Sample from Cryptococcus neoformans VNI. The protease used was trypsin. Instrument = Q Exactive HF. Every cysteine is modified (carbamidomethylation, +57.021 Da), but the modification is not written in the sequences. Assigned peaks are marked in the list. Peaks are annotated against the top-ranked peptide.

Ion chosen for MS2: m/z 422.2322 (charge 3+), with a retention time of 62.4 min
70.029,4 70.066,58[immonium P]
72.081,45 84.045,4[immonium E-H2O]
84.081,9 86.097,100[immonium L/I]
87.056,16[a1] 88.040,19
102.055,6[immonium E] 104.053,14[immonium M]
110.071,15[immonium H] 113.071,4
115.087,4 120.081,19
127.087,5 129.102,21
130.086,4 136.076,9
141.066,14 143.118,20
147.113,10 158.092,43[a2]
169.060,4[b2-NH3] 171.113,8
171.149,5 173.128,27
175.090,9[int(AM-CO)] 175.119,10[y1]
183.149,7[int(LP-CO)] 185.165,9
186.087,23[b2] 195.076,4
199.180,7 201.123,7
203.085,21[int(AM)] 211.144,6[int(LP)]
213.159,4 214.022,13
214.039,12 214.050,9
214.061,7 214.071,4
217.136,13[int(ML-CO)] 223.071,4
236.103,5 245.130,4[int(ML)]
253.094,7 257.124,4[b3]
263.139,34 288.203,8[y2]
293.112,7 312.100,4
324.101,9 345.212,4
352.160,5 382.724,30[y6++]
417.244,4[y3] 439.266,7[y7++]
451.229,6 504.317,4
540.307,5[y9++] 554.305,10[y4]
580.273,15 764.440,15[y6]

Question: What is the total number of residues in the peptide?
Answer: 11 residues in total.

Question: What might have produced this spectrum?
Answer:
1. NAAMLPLHELR, probability 99%